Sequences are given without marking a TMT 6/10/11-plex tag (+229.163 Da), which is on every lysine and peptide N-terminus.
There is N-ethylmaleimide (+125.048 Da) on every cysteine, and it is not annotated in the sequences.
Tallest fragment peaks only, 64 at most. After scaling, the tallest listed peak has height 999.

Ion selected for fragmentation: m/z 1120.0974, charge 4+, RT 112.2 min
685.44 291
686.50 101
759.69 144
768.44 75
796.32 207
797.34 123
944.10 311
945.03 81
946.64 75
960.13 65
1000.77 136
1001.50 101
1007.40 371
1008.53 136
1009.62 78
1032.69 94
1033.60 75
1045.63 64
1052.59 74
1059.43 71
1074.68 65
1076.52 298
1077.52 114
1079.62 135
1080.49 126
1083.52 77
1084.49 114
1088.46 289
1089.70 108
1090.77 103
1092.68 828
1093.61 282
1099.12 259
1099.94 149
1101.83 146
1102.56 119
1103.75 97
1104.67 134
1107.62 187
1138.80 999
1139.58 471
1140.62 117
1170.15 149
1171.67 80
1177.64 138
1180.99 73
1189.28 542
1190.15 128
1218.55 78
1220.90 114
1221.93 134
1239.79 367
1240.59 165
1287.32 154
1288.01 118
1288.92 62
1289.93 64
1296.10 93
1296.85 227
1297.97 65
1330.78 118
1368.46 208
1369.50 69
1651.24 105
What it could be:
1. ENVIPLLVTSNSDQFLTTPDGDEKDITQENSELK (0.90)
Mods: only the fixed ones | Calculated mass: 4476.3368 Da | Share of listed intensity explained: 44% | Protein: Transmembrane anterior posterior transformation protein 1 (Tapt1, Q4VBD2) | Species: Mus musculus | Neutral mass: 4476.360 Da | Residues whose order the peaks leave open: E1-I4, P5-V8, T9-F15, P19-D20, G21-D22, E23-I26, Q28-K34
Peak assignments: y7+ at 1076.52 | y8+ at 1177.64 | y12++ at 946.64 | y14++ at 1032.69 | y16++ at 1138.80 | y17++ at 1189.28 | y18++ at 1239.79 | y19++ at 1296.10 | b4+ at 685.44 | b8+ at 1107.62 | b15++ at 944.10 | b18++ at 1101.83 | b26++ at 1651.24 | y7-NH3+ at 1059.43 | b18-H2O++ at 1092.68 | a8+ at 1079.62 | b4+ isotope at 686.50 | y7+ isotope at 1077.52

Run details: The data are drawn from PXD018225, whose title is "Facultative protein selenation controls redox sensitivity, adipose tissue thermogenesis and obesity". Taxon: Mus musculus. Proteins were digested with trypsin. Fragmentation was carried out by CID, with LTQ Orbitrap Velos as the instrument. Expect fragment mass errors of up to 0.5 m/z.